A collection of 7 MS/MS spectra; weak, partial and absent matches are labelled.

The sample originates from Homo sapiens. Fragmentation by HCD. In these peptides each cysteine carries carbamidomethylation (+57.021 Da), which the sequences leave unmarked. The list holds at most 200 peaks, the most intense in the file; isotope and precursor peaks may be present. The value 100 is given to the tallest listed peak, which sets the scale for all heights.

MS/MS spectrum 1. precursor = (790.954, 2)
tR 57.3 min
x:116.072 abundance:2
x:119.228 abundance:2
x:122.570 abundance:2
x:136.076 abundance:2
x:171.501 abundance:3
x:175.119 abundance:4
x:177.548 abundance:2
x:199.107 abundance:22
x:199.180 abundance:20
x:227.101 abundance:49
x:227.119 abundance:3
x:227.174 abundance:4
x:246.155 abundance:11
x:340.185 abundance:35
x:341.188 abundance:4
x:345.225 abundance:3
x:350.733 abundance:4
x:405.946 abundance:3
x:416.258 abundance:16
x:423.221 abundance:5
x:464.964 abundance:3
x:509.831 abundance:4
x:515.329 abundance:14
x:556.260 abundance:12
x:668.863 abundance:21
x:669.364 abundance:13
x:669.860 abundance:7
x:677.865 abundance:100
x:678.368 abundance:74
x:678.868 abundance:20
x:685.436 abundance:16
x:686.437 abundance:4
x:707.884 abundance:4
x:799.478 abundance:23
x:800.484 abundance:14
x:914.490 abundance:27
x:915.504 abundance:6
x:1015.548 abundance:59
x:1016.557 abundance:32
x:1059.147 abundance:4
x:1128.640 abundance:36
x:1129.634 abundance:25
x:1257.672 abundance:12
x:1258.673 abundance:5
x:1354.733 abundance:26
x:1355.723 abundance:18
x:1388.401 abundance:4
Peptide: LLPELTDNGLVAVAR
Conf.: near certain, 99%
Formula: C70H121N19O22
Fragment matches: {"677.865": "y13++", "678.368": "y13++ iso1", "1015.548": "y10", "227.101": "PE internal", "1128.640": "y11", "340.185": "LPE internal", "1016.557": "y10 iso1", "914.490": "y9", "1354.733": "y13", "1129.634": "y11 iso1", "799.478": "y8", "199.107": "PE-CO internal", "668.863": "y13-H2O++", "199.180": "a2", "678.868": "y13++ iso2", "685.436": "y7", "416.258": "y4", "800.484": "y8 iso1", "515.329": "y5", "669.364": "y13-H2O++ iso1", "556.260": "PELTD internal", "1257.672": "y12", "246.155": "y2", "669.860": "y13-H2O++ iso2", "1258.673": "y12 iso1", "341.188": "LPE internal iso1", "686.437": "y7 iso1", "175.119": "y1", "227.174": "b2", "345.225": "y3"}

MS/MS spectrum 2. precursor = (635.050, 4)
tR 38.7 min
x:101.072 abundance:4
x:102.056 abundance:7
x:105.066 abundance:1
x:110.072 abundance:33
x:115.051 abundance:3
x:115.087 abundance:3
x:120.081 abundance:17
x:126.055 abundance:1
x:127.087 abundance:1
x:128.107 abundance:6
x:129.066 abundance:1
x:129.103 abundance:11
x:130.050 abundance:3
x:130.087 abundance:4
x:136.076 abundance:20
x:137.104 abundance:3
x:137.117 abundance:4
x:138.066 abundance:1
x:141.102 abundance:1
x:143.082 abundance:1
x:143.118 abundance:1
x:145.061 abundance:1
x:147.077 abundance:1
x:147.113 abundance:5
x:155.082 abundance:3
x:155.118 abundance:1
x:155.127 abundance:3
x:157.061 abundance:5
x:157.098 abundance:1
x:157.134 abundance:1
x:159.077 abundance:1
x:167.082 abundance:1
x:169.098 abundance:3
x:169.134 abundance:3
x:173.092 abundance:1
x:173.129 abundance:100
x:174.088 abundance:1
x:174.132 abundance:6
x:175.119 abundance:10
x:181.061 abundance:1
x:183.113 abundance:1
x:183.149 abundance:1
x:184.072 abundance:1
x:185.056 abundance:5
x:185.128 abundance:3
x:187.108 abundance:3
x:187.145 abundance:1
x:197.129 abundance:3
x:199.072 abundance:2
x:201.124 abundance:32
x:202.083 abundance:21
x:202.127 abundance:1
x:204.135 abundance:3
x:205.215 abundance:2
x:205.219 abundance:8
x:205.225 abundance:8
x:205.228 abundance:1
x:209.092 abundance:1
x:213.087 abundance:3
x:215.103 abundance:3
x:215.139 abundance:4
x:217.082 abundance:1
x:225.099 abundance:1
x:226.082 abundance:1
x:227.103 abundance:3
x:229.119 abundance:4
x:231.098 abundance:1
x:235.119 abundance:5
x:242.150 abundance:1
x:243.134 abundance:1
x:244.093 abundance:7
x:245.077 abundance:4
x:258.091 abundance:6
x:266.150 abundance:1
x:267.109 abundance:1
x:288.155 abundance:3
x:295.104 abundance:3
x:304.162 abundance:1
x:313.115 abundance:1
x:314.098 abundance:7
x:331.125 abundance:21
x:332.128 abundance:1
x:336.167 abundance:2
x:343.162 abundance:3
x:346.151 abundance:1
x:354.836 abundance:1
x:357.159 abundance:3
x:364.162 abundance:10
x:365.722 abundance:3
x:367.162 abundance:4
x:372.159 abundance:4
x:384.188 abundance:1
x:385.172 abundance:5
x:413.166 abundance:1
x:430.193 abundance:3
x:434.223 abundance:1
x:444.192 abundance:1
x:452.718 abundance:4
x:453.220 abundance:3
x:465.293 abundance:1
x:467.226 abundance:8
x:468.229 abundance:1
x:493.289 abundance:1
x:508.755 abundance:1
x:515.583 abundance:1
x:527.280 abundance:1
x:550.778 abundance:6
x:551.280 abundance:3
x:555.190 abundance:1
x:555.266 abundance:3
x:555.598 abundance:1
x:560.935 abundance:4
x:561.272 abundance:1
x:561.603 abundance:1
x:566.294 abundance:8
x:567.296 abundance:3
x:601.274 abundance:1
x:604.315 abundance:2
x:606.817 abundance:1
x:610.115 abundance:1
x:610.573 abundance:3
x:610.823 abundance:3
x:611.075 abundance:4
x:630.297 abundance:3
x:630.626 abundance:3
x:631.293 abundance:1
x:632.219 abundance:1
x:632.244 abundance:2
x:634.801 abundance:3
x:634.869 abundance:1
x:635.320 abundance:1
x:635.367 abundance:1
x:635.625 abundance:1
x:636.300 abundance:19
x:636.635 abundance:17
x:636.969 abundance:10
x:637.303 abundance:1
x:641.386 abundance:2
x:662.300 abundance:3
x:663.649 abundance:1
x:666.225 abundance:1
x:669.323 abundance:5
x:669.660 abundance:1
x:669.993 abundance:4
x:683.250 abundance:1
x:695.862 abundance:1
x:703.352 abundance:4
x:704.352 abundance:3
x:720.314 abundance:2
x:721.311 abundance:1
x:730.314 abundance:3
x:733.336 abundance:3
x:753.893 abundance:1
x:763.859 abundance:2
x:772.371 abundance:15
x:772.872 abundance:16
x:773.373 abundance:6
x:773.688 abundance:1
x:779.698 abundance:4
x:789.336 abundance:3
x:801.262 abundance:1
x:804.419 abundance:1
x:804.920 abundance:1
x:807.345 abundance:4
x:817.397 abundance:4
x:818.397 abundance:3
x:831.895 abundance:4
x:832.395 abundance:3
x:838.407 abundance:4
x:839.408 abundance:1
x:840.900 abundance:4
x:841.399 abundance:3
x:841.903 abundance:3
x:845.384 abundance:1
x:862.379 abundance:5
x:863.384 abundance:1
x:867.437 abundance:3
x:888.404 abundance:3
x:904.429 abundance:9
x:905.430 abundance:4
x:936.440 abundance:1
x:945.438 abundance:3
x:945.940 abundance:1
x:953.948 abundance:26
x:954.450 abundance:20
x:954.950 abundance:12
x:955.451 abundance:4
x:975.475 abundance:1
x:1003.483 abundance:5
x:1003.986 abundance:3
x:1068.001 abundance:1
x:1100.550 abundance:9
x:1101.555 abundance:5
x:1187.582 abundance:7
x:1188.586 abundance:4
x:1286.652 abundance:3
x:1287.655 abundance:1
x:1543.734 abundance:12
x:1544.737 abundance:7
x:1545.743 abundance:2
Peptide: SISN[Deamidated]EVPEHPCVSPVSNHVYER
Conf.: very likely, 95%
Formula: C108H165N31O38S; From protein: Pre-mRNA-processing factor 19 (PRPF19, Q9UMS4)
Fragment matches: {"173.129": "a2", "110.072": "Imm-H", "201.124": "b2", "953.948": "y16++", "202.083": "SN internal", "954.450": "y16++ iso1", "136.076": "Imm-Y", "772.872": "y13++ iso1", "772.371": "y13++", "1543.734": "y13", "954.950": "y16++ iso2", "175.119": "y1", "364.162": "PEH internal", "1100.550": "y9", "904.429": "y7", "566.294": "y4", "467.226": "y3", "1544.737": "y13 iso1", "1187.582": "y10", "102.056": "Imm-E", "773.373": "y13++ iso2", "550.778": "y9++", "258.091": "PC internal", "174.132": "a2 iso1", "669.323": "y17+++", "385.172": "b4-H2O", "235.119": "y5+++", "1101.555": "y9 iso1", "703.352": "y5", "840.900": "y14++", "452.718": "y7++", "1188.586": "y10 iso1", "955.451": "y16++ iso3", "779.698": "y20+++", "831.895": "y14-H2O++", "817.397": "y6", "229.119": "EV internal", "560.935": "y14+++", "245.077": "N[Deamidated]E internal", "905.430": "y7 iso1", "187.108": "VS internal", "288.155": "b3", "169.098": "VS-H2O internal", "945.438": "y16-NH3++", "357.159": "PCV internal", "818.397": "y6 iso1", "704.352": "y5 iso1", "832.395": "y14-H2O++ iso1", "551.280": "y9++ iso1", "169.134": "VP-CO internal", "841.903": "y14++ iso2", "567.296": "y4 iso1", "453.220": "y7++ iso1", "227.103": "PE internal", "1286.652": "y11", "197.129": "VP internal", "841.399": "y14++ iso1", "1545.743": "y13 iso2", "720.314": "PEHPCV internal", "763.859": "y13-NH3++", "267.109": "EH internal", "444.192": "PCVS internal", "217.082": "N[Deamidated]E-CO internal", "561.603": "y14+++ iso2", "669.660": "y17+++ iso1", "1287.655": "y11 iso1", "202.127": "b2 iso1", "174.088": "SN-CO internal", "561.272": "y14+++ iso1", "183.113": "b2-H2O", "945.940": "y16-NH3++ iso1", "721.311": "PEHPCV internal iso1", "346.151": "PEH-H2O internal", "304.162": "y2", "468.229": "y3 iso1", "209.092": "PE-H2O internal", "184.072": "SN-H2O internal", "1068.001": "y18++"}

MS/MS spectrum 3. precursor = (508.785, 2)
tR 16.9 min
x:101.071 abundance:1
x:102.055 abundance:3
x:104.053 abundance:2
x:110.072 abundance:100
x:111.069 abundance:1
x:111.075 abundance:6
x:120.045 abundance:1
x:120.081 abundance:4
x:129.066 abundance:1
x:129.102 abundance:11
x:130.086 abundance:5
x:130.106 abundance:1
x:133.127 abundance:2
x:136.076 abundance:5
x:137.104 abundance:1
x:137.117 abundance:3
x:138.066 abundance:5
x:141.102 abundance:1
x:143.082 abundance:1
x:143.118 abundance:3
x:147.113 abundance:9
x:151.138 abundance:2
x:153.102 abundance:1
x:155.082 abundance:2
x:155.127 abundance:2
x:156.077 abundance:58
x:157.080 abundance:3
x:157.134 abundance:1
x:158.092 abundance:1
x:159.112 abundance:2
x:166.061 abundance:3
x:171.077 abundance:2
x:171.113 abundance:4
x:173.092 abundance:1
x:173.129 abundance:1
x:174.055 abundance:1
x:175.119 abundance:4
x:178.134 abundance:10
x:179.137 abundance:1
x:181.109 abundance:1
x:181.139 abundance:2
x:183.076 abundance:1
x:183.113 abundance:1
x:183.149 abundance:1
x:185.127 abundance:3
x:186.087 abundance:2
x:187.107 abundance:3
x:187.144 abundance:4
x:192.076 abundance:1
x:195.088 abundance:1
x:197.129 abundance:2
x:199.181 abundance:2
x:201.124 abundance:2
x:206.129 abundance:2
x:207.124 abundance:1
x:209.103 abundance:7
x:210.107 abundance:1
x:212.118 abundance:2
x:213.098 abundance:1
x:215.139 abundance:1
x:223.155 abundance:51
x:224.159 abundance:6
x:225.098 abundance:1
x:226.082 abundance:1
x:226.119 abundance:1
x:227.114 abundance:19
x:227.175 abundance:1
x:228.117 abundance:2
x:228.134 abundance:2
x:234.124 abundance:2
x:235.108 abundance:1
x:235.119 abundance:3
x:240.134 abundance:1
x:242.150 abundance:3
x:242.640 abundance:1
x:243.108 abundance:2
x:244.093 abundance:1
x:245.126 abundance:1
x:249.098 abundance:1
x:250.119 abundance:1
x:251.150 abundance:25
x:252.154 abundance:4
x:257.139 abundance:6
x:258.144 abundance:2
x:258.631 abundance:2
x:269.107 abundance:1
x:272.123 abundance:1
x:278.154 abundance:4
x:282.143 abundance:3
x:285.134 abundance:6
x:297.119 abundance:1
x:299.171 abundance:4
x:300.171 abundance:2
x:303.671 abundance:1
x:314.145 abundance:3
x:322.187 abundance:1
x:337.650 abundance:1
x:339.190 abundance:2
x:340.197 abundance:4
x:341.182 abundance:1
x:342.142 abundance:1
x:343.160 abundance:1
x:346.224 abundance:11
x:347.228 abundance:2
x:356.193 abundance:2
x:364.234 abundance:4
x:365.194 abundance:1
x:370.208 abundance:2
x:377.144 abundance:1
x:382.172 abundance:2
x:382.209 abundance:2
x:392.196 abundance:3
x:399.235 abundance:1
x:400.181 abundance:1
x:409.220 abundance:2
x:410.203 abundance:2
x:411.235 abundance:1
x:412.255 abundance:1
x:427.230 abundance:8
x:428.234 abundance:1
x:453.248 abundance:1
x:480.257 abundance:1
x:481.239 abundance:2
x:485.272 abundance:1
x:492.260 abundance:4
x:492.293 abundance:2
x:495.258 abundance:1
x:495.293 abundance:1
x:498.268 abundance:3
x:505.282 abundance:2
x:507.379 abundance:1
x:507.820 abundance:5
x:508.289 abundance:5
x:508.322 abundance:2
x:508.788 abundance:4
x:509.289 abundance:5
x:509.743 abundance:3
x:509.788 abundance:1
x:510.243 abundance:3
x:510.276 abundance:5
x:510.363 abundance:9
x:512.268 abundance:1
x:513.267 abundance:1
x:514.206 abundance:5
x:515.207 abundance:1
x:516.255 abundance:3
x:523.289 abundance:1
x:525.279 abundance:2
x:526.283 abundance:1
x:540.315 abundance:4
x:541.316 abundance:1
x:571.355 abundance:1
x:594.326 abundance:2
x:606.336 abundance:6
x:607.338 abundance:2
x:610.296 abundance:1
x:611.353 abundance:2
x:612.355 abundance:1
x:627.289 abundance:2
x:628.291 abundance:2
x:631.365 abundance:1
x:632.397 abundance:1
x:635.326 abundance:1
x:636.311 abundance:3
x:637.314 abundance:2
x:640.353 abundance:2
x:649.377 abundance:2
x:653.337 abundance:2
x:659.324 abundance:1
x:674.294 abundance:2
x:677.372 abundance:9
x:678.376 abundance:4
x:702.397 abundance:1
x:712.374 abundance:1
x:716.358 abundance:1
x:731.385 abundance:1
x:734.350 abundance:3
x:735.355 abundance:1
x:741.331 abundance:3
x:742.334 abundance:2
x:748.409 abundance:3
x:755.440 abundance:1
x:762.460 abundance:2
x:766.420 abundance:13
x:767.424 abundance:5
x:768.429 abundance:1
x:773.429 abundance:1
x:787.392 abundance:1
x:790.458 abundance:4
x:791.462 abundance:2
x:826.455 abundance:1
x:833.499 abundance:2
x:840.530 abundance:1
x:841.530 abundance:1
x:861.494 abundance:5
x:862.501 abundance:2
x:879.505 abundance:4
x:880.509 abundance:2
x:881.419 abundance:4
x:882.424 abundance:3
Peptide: HIIQNALAH
Conf.: near certain, 99%
Formula: C45H73N15O12; From protein: Calmodulin-regulated spectrin-associated protein 2 (CAMSAP2, Q08AD1)
Fragment matches: {"110.072": "Imm-H", "156.077": "y1", "223.155": "a2", "251.150": "b2", "227.114": "y2", "766.420": "y7", "346.224": "b3-H2O", "677.372": "b6", "427.230": "IQNA internal", "209.103": "y2-H2O", "224.159": "a2 iso1", "606.336": "b5", "111.075": "Imm-H iso1", "767.424": "y7 iso1", "138.066": "y1-H2O", "861.494": "b8", "364.234": "b3", "340.197": "y3", "299.171": "NAL internal", "879.505": "y8", "790.458": "b7", "678.376": "b6 iso1", "508.788": "p++", "252.154": "b2 iso1", "314.145": "QNA internal", "157.080": "y1 iso1", "242.150": "IQ internal", "185.127": "AL internal", "636.311": "y6-NH3", "492.293": "b4", "791.462": "b7 iso1", "356.193": "IQN internal", "347.228": "b3-H2O iso1", "880.509": "y8 iso1", "649.377": "a6", "525.279": "y5", "243.108": "QN internal", "862.501": "b8 iso1", "228.117": "y2 iso1", "370.208": "NALA internal", "607.338": "b5 iso1", "762.460": "a7", "833.499": "a8", "199.181": "II-CO internal", "653.337": "y6", "339.190": "b6++", "637.314": "y6-NH3 iso1", "186.087": "NA internal", "300.171": "NAL internal iso1", "526.283": "y5 iso1", "101.071": "Imm-Q", "411.235": "y4", "158.092": "NA-CO internal", "428.234": "IQNA internal iso1", "303.671": "b5++", "322.187": "y3-H2O", "773.429": "b7-NH3", "768.429": "y7 iso2", "227.175": "II internal", "157.134": "AL-CO internal", "210.107": "y2-H2O iso1"}

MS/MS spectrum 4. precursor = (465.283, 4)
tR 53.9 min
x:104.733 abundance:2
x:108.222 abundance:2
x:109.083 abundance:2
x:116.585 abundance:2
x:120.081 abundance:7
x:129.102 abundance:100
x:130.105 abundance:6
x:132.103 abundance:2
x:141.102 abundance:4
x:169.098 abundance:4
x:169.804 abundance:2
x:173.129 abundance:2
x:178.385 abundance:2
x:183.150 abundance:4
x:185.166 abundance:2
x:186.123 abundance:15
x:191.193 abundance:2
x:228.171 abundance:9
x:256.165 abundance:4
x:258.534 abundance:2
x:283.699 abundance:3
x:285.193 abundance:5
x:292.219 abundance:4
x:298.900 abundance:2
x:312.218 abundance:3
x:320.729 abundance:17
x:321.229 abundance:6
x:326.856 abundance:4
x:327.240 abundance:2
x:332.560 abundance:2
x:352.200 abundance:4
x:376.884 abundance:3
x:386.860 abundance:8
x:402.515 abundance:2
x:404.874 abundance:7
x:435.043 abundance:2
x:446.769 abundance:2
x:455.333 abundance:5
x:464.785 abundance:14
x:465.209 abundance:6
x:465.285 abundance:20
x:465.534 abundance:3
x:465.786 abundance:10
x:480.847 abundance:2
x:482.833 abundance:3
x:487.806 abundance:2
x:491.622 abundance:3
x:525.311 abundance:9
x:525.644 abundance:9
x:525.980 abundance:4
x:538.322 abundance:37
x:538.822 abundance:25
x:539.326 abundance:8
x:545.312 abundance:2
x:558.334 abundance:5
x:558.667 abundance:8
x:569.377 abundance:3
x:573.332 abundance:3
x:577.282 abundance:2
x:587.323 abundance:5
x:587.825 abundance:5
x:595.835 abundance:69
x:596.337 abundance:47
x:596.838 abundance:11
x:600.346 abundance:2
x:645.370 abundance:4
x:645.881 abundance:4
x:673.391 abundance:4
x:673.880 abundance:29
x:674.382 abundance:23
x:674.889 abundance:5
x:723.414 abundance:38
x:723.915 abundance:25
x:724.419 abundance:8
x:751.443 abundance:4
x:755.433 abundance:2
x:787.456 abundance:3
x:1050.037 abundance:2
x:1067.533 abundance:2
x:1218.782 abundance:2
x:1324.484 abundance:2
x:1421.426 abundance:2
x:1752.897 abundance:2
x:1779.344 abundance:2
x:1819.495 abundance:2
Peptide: GKVKVGVN[Deamidated]GFGRIGRLVT
Conf.: very likely, 90%
Formula: C83H144N26O22; From protein: Glyceraldehyde-3-phosphate dehydrogenase (GAPDH, P04406)
Fragment matches: {"595.835": "y11++", "596.337": "y11++ iso1", "723.414": "y14++", "538.322": "y10++", "673.880": "y13++", "723.915": "y14++ iso1", "538.822": "y10++ iso1", "674.382": "y13++ iso1", "186.123": "b2", "596.838": "y11++ iso2", "525.311": "y15+++", "228.171": "KV internal", "525.644": "y15+++ iso1", "724.419": "y14++ iso2", "558.667": "y16+++ iso1", "539.326": "y10++ iso2", "120.081": "Imm-F", "587.825": "y11-NH3++ iso1", "587.323": "y11-NH3++", "674.889": "y13++ iso2", "558.334": "y16+++", "455.333": "KVKV internal", "285.193": "b3", "645.370": "y12++", "169.098": "b2-NH3", "256.165": "VGV internal", "525.980": "y15+++ iso2", "569.377": "b6", "787.456": "y15++", "327.240": "VKV internal", "755.433": "b15-NH3++"}

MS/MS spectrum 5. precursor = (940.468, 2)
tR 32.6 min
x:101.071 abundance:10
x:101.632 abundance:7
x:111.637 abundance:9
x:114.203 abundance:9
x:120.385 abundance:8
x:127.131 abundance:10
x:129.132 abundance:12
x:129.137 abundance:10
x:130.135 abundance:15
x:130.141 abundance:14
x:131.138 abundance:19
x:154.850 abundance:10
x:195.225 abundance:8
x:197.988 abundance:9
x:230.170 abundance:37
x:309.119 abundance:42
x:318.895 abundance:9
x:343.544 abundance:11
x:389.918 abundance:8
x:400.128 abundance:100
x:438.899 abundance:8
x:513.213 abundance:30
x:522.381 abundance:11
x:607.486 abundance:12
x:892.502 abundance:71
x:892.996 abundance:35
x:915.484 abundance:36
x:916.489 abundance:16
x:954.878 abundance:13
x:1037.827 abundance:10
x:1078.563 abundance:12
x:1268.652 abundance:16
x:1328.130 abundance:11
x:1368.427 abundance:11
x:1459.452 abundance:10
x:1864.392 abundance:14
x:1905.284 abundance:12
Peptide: [Carbamyl]-NQ[Deamidated]LLECYSTTLIGIPN
Conf.: long shot, 25%
Other candidates: [Carbamyl]-NQLLECYSTTLIGIPN selected as M+1 [long shot, 20%]; [Carbamyl]-NQLLECYSTTLIGIPN[Deamidated] [long shot, 10%]; [Carbamyl]-N[Deamidated]QLLECYSTTLIGIPN [long shot, 5%]
Fragment matches for the first candidate: {"1078.563": "y10"}

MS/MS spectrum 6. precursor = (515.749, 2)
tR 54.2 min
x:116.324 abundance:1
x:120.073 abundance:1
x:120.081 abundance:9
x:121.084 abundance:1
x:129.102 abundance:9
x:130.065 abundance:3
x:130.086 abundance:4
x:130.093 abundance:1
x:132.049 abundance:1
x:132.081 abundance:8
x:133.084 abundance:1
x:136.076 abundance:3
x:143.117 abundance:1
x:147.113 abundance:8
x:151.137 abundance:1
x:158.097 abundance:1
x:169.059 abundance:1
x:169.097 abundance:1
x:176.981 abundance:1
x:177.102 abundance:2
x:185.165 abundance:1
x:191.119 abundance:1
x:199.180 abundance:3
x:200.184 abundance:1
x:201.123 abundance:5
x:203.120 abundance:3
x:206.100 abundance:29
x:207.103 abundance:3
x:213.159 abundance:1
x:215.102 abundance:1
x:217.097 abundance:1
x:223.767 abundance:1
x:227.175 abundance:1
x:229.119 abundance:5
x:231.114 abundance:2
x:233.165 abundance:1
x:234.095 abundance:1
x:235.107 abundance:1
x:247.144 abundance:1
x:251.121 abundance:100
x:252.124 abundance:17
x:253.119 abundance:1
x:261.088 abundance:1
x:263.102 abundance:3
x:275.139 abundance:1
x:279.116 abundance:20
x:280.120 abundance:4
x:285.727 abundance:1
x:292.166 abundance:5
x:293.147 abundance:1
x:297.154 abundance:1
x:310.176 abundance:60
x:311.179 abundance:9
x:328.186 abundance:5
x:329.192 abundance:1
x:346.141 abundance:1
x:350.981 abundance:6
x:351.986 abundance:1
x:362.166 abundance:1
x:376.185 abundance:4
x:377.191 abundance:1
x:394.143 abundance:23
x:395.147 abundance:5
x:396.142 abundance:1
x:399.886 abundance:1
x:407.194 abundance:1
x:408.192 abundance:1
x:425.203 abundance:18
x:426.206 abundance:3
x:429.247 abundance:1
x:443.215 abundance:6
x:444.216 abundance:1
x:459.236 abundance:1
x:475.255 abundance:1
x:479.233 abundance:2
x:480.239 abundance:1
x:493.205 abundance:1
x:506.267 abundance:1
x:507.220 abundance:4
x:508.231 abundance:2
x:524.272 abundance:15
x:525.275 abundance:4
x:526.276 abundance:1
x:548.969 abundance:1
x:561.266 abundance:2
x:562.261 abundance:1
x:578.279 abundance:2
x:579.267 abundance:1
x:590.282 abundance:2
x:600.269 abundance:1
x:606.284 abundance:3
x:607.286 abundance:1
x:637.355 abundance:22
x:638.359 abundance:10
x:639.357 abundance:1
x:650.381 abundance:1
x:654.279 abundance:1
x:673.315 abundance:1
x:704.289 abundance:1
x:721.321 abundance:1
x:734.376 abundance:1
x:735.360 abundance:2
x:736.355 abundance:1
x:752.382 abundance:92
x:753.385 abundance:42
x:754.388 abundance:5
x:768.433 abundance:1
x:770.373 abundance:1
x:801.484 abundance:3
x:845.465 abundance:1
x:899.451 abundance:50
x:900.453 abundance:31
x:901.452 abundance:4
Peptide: MFDLVDYK
Conf.: near certain, 99%
Formula: C48H71N9O14S; From protein: Triadin (TRDN, Q13061)
Fragment matches: {"251.121": "a2", "752.382": "y6", "310.176": "y2", "899.451": "y7", "753.385": "y6 iso1", "900.453": "y7 iso1", "394.143": "b3", "637.355": "y5", "279.116": "b2", "425.203": "y3", "252.124": "a2 iso1", "524.272": "y4", "638.359": "y5 iso1", "120.081": "Imm-F", "129.102": "y1-H2O", "311.179": "y2 iso1", "147.113": "y1", "443.215": "DLVD internal", "292.166": "y2-H2O", "328.186": "DLV internal", "229.119": "DL internal", "754.388": "y6 iso2", "395.147": "b3 iso1", "201.123": "DL-CO internal", "525.275": "y4 iso1", "130.086": "y1-NH3", "901.452": "y7 iso2", "280.120": "b2 iso1", "376.185": "FDL internal", "263.102": "FD internal", "426.206": "y3 iso1", "136.076": "Imm-Y", "735.360": "y6-NH3", "475.255": "FDLV internal", "734.376": "y6-H2O", "407.194": "y3-H2O", "444.216": "DLVD internal iso1", "721.321": "b6", "526.276": "y4 iso2", "215.102": "VD internal", "293.147": "y2-NH3", "235.107": "FD-CO internal", "213.159": "LV internal", "377.191": "FDL internal iso1", "329.192": "DLV internal iso1", "185.165": "LV-CO internal", "121.084": "Imm-F iso1"}

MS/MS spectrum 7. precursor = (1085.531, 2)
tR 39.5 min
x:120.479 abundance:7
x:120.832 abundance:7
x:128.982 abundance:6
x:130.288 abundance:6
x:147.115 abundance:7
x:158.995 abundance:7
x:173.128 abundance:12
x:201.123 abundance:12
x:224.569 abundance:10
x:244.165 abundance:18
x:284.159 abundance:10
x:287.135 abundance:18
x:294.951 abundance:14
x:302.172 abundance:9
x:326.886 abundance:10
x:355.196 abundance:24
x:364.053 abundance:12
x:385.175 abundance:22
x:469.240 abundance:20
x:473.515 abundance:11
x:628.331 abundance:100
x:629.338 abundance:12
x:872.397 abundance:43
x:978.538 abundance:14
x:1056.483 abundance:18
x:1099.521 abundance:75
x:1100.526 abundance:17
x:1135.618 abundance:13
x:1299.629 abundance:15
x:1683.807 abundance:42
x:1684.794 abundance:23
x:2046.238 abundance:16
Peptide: SLTANPDATTVNIEDPGETPK
Conf.: very likely, 90%
Formula: C91H148N24O37; From protein: Protein YIPF1 (YIPF1, Q9Y548)
Fragment matches: {"628.331": "y6", "1099.521": "y10", "872.397": "y8", "1683.807": "y16", "355.196": "b4-H2O", "469.240": "b5-H2O", "287.135": "TAN internal", "244.165": "y2", "1100.526": "y10 iso1", "1299.629": "y12", "201.123": "b2", "173.128": "a2", "629.338": "y6 iso1", "284.159": "b3-H2O", "302.172": "b3", "147.115": "y1"}